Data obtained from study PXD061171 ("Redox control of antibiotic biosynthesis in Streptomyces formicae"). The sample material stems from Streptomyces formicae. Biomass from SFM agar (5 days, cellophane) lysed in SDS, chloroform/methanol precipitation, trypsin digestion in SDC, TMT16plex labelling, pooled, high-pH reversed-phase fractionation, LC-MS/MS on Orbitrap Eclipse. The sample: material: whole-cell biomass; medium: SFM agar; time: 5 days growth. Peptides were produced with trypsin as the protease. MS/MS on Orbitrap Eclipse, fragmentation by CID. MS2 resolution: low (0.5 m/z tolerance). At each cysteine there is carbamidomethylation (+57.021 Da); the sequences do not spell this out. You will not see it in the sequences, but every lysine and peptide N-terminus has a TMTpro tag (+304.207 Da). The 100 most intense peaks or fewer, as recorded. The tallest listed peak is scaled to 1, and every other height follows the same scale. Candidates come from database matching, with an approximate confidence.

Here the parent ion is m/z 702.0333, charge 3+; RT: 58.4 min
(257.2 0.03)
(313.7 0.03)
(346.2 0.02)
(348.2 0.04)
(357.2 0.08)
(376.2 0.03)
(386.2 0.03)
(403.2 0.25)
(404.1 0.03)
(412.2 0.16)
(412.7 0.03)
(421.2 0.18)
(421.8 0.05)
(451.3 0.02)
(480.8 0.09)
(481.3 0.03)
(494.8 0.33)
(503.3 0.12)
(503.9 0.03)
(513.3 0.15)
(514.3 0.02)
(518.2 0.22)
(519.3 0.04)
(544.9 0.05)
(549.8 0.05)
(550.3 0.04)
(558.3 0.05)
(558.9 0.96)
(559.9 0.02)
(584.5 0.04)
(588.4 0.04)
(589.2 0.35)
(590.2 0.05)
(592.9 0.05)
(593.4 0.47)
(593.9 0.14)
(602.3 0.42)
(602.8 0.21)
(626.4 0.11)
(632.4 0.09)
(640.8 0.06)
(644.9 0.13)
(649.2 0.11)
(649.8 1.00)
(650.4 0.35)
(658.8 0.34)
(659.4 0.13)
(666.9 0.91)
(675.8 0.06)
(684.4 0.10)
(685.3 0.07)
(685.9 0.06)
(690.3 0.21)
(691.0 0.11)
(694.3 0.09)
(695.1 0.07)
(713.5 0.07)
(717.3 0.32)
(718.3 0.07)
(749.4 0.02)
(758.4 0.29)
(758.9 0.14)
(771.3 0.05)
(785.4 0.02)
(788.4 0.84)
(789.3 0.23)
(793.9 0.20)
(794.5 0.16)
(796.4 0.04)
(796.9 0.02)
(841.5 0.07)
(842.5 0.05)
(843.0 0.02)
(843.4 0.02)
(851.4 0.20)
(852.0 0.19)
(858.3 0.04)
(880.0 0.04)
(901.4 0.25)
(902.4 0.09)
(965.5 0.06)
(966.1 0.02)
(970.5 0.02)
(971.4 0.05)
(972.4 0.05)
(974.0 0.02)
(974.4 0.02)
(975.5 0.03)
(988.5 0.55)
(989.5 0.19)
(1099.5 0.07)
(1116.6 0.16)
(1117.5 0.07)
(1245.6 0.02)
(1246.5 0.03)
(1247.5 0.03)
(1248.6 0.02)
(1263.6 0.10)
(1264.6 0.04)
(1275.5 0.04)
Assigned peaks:
346.2	y3 +GNR
403.2	y4 +G
518.2	y5 +N[+0.9840]
589.2	y6 +A
717.3	y7 +Q
788.4	y8 +A
901.4	y9 +I
451.3	y9++
1263.6	y12 +FQS
632.4	y12++
796.4	y15++ +LSQ
376.2	b1 +A
513.3	b2 +H
257.2	b2++
626.4	b3 +L
313.7	b3++
713.5	b4 +S
357.2	b4++
841.5	b5 +Q
421.2	b5++
602.3	b8++ +FQS
658.8	b9++ +I
694.3	b10++ +A
758.4	b11++ +Q
793.9	b12++ +A
851.4	b13++ +N[+0.9840]
880.0	b14++ +G
965.5	b16++ +GN
1245.6	y12-H2O
593.4	b8-H2O++
649.8	b9-H2O++
348.2	a1
494.8	y10++ or b6++
558.9	y11++ or b7++
988.5	y10 or b6
1116.6	y11 or b7
404.1	y4 iso1
514.3	b2 iso1
519.3	y5 iso1
590.2	y6 iso1
718.3	y7 iso1
789.3	y8 iso1
902.4	y9 iso1
1264.6	y12 iso1
Proposed sequence: AHLSQFQSIAQAN[+0.9840]GGNR - confident
PTMs: deamidation on N13
Monoisotopic mass: 2103.0782 Da
Precursor error: -0.1 ppm
Explained intensity: 64%
Bond coverage: 13 of 16
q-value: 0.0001
From protein: Aminopeptidase Y (Arg, Lys, Leu preference) (KY5_6276c, A0A291QII5)
Species: Streptomyces formicae
Residues whose order the peaks leave open: F6-S8, G15-N16